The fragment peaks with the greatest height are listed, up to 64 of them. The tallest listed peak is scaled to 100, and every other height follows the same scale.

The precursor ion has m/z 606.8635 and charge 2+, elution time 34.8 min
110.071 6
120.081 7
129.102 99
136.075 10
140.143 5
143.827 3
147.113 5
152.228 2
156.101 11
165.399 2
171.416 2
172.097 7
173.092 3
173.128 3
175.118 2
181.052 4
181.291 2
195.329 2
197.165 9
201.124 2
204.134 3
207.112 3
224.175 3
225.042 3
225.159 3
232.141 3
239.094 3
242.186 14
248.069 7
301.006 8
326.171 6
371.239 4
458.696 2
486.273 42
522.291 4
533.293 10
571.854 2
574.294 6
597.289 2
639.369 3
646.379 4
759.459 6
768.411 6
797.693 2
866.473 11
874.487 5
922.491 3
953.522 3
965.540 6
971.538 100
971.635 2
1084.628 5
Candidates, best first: {"KIPDLIK(lac)EGK": "highly likely"}
Modified residues: lactylation on K7 | Chemical formula: C55H97N13O17 | Mass error: -0.1 ppm | Intensity explained: 67% | Bonds covered: 8 of 9 | Source protein: Large ribosomal subunit protein P2 (LOC113213871, A0A6J1T7K4) | Measured neutral mass: 1211.712 Da
Peak identities:
y1: 147.113
y2: 204.134
y4: 533.293
y5: 646.379
y6: 759.459
y7: 874.487
y8: 971.538
y8++: 486.273
y9: 1084.628
b2: 242.186
y1-H2O: 129.102
y8-H2O: 953.522
b2-H2O: 224.175
b2-NH3: 225.159
internal IPD: 326.171
internal PDLIK(lac): 639.369
internal PDLIK(lac)E: 768.411

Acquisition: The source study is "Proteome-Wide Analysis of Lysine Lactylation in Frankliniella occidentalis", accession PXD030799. The origin of the sample is Frankliniella sp. BIOUG14947-G11. Whole thrips ground in liquid nitrogen, urea lysis, TCA precipitation, trypsin digestion, anti-L-lactyllysine antibody immunoaffinity enrichment; nanoLC reversed-phase C18, 60 min gradient, Orbitrap data-dependent MS/MS (HCD). Sample conditions: material: whole insect; extract: anti-lactyllysine immunoaffinity enrichment. Protease: trypsin. Instrument used: Q Exactive HF. Fragmentation used: HCD.